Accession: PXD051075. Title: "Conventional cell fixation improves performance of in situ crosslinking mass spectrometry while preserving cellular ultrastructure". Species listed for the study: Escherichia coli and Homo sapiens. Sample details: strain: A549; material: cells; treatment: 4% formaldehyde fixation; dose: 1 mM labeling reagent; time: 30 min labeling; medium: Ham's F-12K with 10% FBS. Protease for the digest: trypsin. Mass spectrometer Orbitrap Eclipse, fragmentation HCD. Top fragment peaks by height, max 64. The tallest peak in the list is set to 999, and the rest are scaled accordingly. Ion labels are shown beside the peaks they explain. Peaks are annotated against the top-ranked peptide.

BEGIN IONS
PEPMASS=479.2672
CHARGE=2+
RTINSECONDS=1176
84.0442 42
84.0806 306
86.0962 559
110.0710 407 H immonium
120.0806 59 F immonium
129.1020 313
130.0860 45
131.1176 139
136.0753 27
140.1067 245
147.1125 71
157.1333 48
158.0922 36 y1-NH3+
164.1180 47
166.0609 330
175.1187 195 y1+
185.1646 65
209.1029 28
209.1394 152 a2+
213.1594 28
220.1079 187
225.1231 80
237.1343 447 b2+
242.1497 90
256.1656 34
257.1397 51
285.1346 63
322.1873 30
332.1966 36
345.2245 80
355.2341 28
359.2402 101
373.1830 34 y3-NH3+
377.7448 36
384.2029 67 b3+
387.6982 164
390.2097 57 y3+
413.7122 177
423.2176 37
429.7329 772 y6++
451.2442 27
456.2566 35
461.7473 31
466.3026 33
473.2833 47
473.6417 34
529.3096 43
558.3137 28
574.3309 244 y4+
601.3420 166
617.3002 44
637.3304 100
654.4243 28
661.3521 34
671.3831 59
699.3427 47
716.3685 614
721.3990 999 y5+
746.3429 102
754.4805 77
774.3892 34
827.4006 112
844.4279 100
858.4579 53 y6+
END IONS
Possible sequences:
1. VHFK[Propionyl]NTR (prob. 0.90)
Modifications: propionylation on K4 | Chemical formula: C43H68N14O11 | Monoisotopic mass: 956.5192 Da | Error: +0.7 ppm | Intensity explained: 40% | Observed mass: 956.520 Da | Order not fixed by the main ion series: N5-T6